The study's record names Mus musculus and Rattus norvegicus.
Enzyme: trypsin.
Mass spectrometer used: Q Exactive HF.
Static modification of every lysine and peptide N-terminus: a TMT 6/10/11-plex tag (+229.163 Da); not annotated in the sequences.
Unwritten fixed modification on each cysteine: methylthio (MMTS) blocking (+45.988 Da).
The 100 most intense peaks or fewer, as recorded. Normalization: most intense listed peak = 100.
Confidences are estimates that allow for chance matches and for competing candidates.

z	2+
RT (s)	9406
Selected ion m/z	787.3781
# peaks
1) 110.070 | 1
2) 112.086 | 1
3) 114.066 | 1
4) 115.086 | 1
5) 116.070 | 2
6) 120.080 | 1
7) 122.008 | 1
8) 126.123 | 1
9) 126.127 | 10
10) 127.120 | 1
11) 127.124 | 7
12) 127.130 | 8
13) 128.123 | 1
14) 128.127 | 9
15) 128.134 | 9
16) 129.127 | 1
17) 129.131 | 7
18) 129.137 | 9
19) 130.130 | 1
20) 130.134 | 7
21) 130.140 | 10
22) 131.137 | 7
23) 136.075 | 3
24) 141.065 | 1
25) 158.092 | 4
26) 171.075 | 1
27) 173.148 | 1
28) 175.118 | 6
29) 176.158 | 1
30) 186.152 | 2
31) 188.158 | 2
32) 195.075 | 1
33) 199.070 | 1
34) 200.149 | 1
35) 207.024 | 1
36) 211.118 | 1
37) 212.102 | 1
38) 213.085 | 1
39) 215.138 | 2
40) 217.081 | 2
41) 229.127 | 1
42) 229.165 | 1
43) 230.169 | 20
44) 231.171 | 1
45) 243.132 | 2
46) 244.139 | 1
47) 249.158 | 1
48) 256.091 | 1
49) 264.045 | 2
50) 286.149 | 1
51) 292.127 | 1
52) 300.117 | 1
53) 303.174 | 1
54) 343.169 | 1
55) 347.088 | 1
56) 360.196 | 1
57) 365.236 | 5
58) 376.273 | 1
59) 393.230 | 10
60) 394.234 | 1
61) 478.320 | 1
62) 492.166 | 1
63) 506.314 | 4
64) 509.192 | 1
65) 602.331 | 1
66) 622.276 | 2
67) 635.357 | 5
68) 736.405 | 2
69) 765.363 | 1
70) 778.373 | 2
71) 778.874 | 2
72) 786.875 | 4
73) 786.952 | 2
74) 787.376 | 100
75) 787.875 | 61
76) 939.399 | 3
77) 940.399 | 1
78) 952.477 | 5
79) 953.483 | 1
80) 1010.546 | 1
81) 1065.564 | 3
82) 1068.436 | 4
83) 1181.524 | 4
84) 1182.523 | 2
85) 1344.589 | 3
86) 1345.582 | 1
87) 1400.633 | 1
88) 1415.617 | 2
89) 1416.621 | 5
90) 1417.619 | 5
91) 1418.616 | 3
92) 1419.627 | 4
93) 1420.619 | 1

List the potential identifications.
YIETSELCGGAR - very strong, 99%

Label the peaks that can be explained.
  175.118 y1+
  303.174 y3+
  360.196 y4+
  509.192 y5+
  622.276 y6+
  939.399 y9+
  1068.436 y10+
  1181.524 y11+
  393.230 b1+
  506.314 b2+
  635.357 b3+
  736.405 b4+
  952.477 b6+
  1065.564 b7+
  158.092 y1-NH3+
  229.127 y2-NH3+
  286.149 y3-NH3+
  343.169 y4-NH3+
  492.166 y5-NH3+
  365.236 a1+
  478.320 a2+
  778.373 p-H2O++
  787.376 p++
  199.070 internal SE-H2O
  207.024 internal CG
  215.138 internal IE-CO
  217.081 internal SE
  243.132 internal IE
  264.045 internal CGG
  112.086 R-NH3 immonium
  136.075 Y immonium
  230.169 whole tag
  126.123 reporter
  126.127 reporter
  127.120 reporter
  127.124 reporter
  127.130 reporter
  128.123 reporter
  128.127 reporter
  128.134 reporter
  129.127 reporter
  129.131 reporter
  129.137 reporter
  130.130 reporter
  130.134 reporter
  130.140 reporter
  131.137 reporter
  231.171 whole tag 13C
  394.234 b1+ 13C
  778.874 p-H2O++ 13C
  787.875 p++ 13C
  940.399 y9+ 13C
  953.483 b6+ 13C
  1182.523 y11+ 13C

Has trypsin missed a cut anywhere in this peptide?
Count: 0.

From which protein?
Dynamin-1-like protein (Dnm1l, Q8K1M6, Mus musculus), residues 354 to 365; the same sequence is also encoded elsewhere (other genes: 1).

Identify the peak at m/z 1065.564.
The identity of the m/z 1065.564 peak is b7+: the first 7 residues (YIETSEL), charge 1+.

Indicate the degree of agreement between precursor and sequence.
Calc. m/z 787.3812, error -4.0 ppm.